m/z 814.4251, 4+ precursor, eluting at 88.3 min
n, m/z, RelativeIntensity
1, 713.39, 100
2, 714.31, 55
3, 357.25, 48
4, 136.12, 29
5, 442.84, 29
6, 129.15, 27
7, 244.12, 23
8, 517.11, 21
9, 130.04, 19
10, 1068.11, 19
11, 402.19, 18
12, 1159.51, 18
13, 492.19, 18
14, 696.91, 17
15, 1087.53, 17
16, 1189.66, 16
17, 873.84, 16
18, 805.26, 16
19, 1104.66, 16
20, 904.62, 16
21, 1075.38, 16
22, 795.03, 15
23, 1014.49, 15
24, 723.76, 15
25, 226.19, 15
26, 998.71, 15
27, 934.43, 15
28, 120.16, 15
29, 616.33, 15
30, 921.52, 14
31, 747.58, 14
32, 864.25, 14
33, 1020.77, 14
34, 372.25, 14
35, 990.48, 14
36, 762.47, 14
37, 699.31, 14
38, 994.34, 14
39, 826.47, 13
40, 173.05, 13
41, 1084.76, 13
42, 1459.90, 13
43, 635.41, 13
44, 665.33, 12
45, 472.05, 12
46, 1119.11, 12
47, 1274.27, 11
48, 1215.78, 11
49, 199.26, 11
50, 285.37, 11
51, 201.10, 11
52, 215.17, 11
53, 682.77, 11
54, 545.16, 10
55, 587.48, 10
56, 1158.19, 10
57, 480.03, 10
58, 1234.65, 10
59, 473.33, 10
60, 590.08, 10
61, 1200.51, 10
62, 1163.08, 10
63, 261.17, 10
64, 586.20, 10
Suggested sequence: AGLTHFITMDLHQKEIQGFFNIPVDNLR (strong, 90%)
Elemental formula: C148H228N40O41S
Backbone bonds with an ion: 9 of 27
Order not fixed by the main ion series: A1-G2, L3-L11, H12-G18, N26-R28
Marked peaks:
713.39	y6
714.31	y6 M+1
357.25	y6++
129.15	b2
517.11	y4
402.19	y3
1087.53	y9 or b10
120.16	F immonium
616.33	y5
826.47	y7
1084.76	y18++ or b19++
1158.19	b20++
1234.65	y10
1200.51	b11

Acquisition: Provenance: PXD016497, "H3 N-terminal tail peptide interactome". The material is from Xenopus laevis. Experimental condition: material: egg extract; extract: biotinylated H3.3 N-terminal tail peptide pull-down, streptavidin beads. Peptides were generated by digestion with trypsin. The peptide ions were fragmented by HCD; the mass spectrometer was Orbitrap Fusion. Fragment m/z values are accurate only to about 0.5.